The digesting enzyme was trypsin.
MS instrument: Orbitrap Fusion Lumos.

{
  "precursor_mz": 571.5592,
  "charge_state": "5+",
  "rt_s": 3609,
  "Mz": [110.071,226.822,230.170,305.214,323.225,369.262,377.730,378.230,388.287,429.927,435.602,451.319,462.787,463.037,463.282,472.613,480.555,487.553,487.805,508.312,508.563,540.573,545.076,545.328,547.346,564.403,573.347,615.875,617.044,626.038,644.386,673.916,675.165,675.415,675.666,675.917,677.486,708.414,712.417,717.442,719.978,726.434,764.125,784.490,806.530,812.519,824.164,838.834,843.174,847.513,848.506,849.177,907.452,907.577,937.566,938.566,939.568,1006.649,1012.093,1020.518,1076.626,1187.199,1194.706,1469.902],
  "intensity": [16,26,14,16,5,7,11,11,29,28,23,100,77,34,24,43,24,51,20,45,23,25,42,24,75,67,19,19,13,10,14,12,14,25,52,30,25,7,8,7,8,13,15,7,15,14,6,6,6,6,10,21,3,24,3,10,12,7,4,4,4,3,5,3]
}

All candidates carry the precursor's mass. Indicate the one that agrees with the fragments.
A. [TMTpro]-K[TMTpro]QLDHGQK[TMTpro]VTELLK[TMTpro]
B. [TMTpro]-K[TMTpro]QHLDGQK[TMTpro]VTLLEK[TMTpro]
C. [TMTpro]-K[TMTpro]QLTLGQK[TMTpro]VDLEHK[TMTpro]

Answer A: [TMTpro]-K[TMTpro]QLDHGQK[TMTpro]VTELLK[TMTpro]. Per candidate, the matched b and y ions number 19 for A, 12 for B and 5 for C.

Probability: 99%
Identified fragments:
ion	m/z
Imm-H	110.071
intact tag	305.214
b1++	369.262
b6+++	429.927
y1	451.319
b7+++	472.613
b4++	547.346
y2	564.403
b5++	615.875
y11+++	626.038
b6++	644.386
y3	677.486
b7++	708.414
y7++	719.978
b11+++	726.434
b12+++	764.125
y4	806.530
y9++	812.519
y5	907.577
y11++	938.566
y6	1006.649